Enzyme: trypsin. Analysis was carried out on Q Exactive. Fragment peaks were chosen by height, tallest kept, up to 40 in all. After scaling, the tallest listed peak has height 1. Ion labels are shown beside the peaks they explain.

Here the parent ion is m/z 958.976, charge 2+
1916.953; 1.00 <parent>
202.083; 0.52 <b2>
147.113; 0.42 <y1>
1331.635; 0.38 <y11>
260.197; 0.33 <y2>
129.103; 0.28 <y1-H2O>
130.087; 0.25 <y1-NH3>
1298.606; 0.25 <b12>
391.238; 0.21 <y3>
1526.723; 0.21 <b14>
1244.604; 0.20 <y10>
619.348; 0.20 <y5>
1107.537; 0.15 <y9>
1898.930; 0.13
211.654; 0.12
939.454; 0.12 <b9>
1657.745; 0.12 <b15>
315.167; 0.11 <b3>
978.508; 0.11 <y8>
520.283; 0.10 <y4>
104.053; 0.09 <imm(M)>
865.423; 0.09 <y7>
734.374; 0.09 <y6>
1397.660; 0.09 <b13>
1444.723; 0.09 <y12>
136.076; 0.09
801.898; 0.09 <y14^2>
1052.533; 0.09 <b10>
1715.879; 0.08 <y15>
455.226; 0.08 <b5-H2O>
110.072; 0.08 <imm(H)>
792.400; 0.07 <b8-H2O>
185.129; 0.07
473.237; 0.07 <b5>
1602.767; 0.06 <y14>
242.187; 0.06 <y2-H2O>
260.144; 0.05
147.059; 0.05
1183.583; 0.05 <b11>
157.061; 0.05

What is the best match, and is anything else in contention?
{"SNLGTLSHELMDVEMLK": "confident, 99%"}

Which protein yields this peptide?
Uncharacterized protein YvlB (yvlB, O34628), residues 309 to 325.

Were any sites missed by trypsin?
No, none.

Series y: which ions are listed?
y1, y2, y3, y4, y5, y6, y7, y8, y9, y10, y11, y12, y14 and y15.

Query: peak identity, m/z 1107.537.
m/z 1107.537 is assigned as y9, that is, the last 9 residues (ELMDVEMLK), charge 1+.